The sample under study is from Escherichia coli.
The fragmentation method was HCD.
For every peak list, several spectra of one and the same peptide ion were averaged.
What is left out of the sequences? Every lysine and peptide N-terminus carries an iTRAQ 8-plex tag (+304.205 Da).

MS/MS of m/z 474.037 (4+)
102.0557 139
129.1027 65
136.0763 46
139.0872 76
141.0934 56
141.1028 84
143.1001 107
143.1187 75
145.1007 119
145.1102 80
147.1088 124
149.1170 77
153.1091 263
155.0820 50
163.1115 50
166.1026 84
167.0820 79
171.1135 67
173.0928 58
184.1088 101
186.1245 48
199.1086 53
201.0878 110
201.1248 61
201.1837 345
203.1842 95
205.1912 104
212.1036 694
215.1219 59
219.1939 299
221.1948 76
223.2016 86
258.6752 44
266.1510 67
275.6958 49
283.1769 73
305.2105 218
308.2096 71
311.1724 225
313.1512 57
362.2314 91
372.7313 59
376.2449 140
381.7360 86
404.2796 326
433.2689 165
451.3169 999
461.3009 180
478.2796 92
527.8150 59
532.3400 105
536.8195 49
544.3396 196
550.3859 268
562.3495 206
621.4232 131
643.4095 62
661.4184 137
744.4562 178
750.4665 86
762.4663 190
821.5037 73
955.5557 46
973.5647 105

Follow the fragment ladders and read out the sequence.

For precursor m/z 474.037 and charge 4+: neutral mass 1892.119 Da.

Reading the y ions from the C-terminus, with water plus a proton (19.018) as the start:
y1 451.3169: +432.2991 = K(+304.21)
y2 550.3859: +99.0690 = V
y3 621.4232: +71.0373 = A
y4 750.4665: +129.0433 = E
y5 821.5037: +71.0372 = A
Final y -> MH+: 1071.62 = residues not identified by this step

b ions: N-terminus first, starting mass one proton (1.007):
b1 404.2796: +403.2723 = V with the terminal +304.21
b2 461.3009: +57.0213 = G
b3 562.3495: +101.0486 = T
b4 661.4184: +99.0689 = V
b5 762.4663: +101.0479 = T
b7 973.5647: +211.0984 = a gap consistent with N + P

b 973.5647 plus y 821.5037 differs from the neutral mass plus two protons by 99.07 = V

Result: VGTVT<211.0984>VAEAVK, incomplete where a mass is shown.

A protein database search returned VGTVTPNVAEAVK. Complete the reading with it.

- PN: calculated 211.096, observed 211.0984
Whole peptide: calculated 1892.119 Da, measured 1892.119.

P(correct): 0.99
Assignments: y1 (451.32), y2 (550.39), y2^2+ (275.70), y3 (621.42), y4 (750.47), y5 (821.50), b1 (404.28), b2 (461.30), b3 (562.35), b4 (661.42), b5 (762.47), b7 (973.56), b3-H2O (544.34), b4-H2O (643.41), b5-H2O (744.46), b7-H2O (955.56), int(PNV) (311.17), int(TPN) (313.15), imm E (102.06), tag ion (305.21)